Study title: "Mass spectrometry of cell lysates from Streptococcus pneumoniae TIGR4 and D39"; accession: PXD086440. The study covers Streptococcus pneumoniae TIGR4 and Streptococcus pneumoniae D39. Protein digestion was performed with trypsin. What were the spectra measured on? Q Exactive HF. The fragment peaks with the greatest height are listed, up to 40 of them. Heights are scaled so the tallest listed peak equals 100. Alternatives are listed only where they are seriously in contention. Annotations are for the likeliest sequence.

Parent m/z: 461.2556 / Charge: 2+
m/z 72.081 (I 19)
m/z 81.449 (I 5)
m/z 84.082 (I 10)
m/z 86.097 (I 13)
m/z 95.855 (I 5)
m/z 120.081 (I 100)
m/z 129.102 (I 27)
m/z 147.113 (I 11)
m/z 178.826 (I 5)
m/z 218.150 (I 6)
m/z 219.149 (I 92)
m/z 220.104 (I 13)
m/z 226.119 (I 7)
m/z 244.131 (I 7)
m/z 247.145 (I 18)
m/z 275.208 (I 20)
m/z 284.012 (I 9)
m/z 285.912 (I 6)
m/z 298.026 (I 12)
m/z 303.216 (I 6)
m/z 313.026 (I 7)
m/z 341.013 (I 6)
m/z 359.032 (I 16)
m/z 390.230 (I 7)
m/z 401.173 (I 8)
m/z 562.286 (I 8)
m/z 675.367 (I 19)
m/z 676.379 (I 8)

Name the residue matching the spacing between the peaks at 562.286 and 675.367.
Gap of 113.081 observed, consistent with residue mass 113.084 for leucine or isoleucine (L/I).

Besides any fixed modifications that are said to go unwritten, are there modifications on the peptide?
Modifications to report: none.

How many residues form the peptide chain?
8 residues.

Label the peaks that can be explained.
| m/z | ion |
|---|---|
| 147.113 | y(1) |
| 275.208 | y(2) |
| 390.230 | y(3) |
| 562.286 | y(5) |
| 675.367 | y(6) |
| 247.145 | b(2) |
| 129.102 | y(1)-H2O |
| 244.131 | y(4)-H2O 2+ |
| 219.149 | a(2) |
| 72.081 | immonium V |
| 84.082 | immonium K-NH3 |
| 86.097 | immonium L/I |
| 120.081 | immonium F |

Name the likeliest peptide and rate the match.
FVLGDDKK
Probability: 99%

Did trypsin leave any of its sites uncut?
1 missed: after K7.

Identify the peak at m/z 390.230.
mz=390.230; ion=y(3); description=the last 3 residues (DKK), charge 1+

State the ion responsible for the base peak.
What appears at m/z 120.081 is immonium F, namely the immonium ion of phenylalanine.